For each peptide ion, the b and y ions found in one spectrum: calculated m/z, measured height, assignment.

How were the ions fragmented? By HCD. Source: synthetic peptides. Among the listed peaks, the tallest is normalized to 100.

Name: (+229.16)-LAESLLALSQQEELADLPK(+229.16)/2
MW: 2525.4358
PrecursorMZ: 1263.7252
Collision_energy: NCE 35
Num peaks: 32
343.254 12 b1
376.276 17 y1
414.291 10 b2
473.328 100 y2
543.334 19 b3
586.413 56 y3
630.366 23 b4
701.440 15 y4
743.450 38 b5
772.477 14 y5
856.534 49 b6
885.561 8 y6
927.571 58 b7
1014.603 7 y7
1040.655 33 b8
1127.687 12 b9
1143.646 6 y8
1255.746 8 b10
1271.704 6 y9
1383.804 6 b11
1399.763 4 y10
1486.795 16 y11
1512.847 6 b12
1599.879 9 y12
1641.890 7 b13
1670.916 10 y13
1754.974 4 b14
1784.000 4 y14
1826.011 3 b15
1897.084 1 y15
1941.038 13 b16
1984.116 2 y16

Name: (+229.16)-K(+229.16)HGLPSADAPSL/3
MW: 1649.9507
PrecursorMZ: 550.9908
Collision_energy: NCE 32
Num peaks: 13
132.102 2 y1
219.134 4 y2
316.187 23 y3
362.747 2 b2(2+)
391.258 2 b3(2+)
447.800 19 b4(2+)
539.842 4 b6(2+)
575.361 5 b7(2+)
587.428 1 b1
632.874 100 b8(2+)
668.393 60 b9(2+)
760.435 3 b11(2+)
894.593 3 b4

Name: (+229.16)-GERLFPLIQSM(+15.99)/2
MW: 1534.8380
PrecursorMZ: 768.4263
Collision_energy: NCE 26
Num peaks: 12
166.053 11 y1
253.085 44 y2
381.144 22 y3
521.816 11 b7(2+)
578.358 33 b8(2+)
642.387 100 b9(2+)
685.903 56 b10(2+)
704.365 33 y6
832.488 33 b5
1042.625 22 b7
1155.709 44 b8
1283.767 22 b9

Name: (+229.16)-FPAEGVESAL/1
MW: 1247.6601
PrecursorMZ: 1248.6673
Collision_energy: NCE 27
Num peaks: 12
377.239 71 b1
419.214 1 y4
474.291 6 b2
545.328 18 b3
674.371 53 b4
704.346 3 y7
731.393 18 b5
830.461 48 b6
872.436 100 y9
959.504 57 b7
1046.536 38 b8
1117.573 52 b9